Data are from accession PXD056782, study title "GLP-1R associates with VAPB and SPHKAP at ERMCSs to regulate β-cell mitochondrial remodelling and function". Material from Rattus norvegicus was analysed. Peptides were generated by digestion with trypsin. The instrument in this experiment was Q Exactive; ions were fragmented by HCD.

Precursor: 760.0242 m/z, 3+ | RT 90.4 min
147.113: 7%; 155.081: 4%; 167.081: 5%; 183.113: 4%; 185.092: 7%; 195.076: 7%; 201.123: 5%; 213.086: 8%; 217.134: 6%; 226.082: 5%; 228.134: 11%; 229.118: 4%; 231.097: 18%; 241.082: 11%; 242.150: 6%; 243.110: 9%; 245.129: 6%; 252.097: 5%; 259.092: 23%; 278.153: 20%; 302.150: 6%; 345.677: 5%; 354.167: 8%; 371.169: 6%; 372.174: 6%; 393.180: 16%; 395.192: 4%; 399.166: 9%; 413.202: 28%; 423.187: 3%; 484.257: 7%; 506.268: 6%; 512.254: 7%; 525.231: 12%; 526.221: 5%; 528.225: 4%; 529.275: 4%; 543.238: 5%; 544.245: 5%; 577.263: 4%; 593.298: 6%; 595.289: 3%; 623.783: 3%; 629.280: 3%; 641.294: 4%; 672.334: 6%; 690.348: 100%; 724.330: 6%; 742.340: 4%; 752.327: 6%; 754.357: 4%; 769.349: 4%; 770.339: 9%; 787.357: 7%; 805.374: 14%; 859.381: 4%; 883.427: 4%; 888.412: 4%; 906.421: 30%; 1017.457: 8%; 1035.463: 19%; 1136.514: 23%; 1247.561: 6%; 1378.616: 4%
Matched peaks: 690.348 -> y6; 906.421 -> y8; 413.202 -> internal DPSL; 1136.514 -> y10; 259.092 -> b2; 278.153 -> y2; 1035.463 -> y9; 231.097 -> a2; 393.180 -> y3; 805.374 -> y7; 525.231 -> b5-H2O; 228.134 -> internal LN; 241.082 -> b2-H2O; 770.339 -> b7-NH3; 243.110 -> internal NQ; 213.086 -> internal DP; 354.167 -> b3-H2O; 1017.457 -> y9-H2O; 185.092 -> internal PS; 787.357 -> b7; 147.113 -> y1; 506.268 -> y4; 672.334 -> y6-H2O; 245.129 -> internal PF; 302.150 -> internal GPF; 372.174 -> b3; 217.134 -> internal PF-CO; 593.298 -> y5; 544.245 -> internal PSLDM; 201.123 -> internal SL; 167.081 -> internal PS-H2O; 543.238 -> b5; 345.677 -> y6++; 769.349 -> b7-H2O; 888.412 -> y8-H2O; 1378.616 -> y12; 229.118 -> internal LD; 155.081 -> internal GP; 183.113 -> internal SL-H2O; 883.427 -> b8-NH3; 623.783 -> y11-H2O++
First choice: EELNGPFLNQTETDPSLDMK
Reliability: 99%
PTMs: none | Formula: C97H152N24O37S | Theoretical neutral mass: 2277.0471 Da | Error: +1.6 ppm | Share of listed intensity explained: 81% | Bond coverage: 15 of 19 | Species: Rattus norvegicus | Observed mass: 2277.051 Da